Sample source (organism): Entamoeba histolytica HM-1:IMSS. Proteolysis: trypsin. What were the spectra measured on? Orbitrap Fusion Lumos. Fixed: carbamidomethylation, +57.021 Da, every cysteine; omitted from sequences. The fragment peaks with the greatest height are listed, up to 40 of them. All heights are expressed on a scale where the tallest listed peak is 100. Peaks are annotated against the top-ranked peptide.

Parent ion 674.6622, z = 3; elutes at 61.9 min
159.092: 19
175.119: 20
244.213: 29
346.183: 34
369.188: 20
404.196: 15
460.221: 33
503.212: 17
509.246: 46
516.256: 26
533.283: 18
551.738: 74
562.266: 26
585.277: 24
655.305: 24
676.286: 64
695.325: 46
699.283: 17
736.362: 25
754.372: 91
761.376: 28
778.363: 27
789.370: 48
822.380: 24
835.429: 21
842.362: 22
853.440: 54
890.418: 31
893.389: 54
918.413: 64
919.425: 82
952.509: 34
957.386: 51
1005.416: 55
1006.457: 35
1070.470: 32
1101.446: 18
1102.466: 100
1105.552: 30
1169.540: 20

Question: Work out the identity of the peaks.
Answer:
b7: 754.372
y7-CH4SO: 893.389
b8: 853.440
y7: 957.386
y4: 509.246
y5: 695.325
y3: 346.183
b9: 952.509
y8: 1070.470
y6-CH4SO: 778.363
b7-H2O: 736.362
y9++: 585.277
b6: 655.305
y6: 842.362
b8-H2O: 835.429
y9: 1169.540
y1: 175.119
imm W: 159.092

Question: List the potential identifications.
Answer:
1. EGPKENVVVIDM[Oxidation]WYGNR	confident